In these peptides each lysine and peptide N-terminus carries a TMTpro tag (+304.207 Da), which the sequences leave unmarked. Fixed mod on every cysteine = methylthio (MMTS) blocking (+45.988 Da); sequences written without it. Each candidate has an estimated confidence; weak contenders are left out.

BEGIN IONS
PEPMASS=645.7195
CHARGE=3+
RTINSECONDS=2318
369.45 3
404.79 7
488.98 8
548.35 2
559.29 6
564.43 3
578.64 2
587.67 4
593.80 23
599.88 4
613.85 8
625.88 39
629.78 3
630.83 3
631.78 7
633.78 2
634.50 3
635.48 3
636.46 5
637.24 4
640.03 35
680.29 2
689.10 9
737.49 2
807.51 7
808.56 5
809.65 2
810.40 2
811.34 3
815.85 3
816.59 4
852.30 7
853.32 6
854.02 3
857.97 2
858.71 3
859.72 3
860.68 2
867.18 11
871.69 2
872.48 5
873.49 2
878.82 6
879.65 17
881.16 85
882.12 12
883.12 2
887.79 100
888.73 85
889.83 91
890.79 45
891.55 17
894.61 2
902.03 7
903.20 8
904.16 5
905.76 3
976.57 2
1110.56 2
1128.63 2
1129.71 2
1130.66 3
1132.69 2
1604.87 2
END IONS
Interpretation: KAPAPFRPASER
Match probability: 0.98
Molecular formula: C75[13C]14H145N21[15N]4O22; Error: +1.0 ppm; From protein: 182 kDa tankyrase-1-binding protein (TNKS1BP1, Q9C0C2); Residues: 144-155; Taxon: Homo sapiens; Observed mass: 1934.137 Da; Stretches of unproven order: P5-R7, P8-S10
Assignments: 369.45 = b1++, 404.79 = b2++, 488.98 = b4++, 559.29 = y5+, 564.43 = y10++, 599.88 = y11++, 640.03 = prec-H2O+++, 689.10 = b7++, 816.59 = b10++, 881.16 = b11++, 905.76 = b3+, 976.57 = b4+

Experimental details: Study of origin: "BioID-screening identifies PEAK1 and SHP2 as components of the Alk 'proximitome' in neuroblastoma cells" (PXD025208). The material is from Homo sapiens. Recorded for this sample: strain: neuroblastoma cell line expressing inducible ALK-BirA*; material: cells; extract: streptavidin pull-down of biotinylated proteins. The digestion used trypsin. These are CID spectra acquired on Orbitrap Fusion Lumos. Fragment tolerance: 0.5 m/z.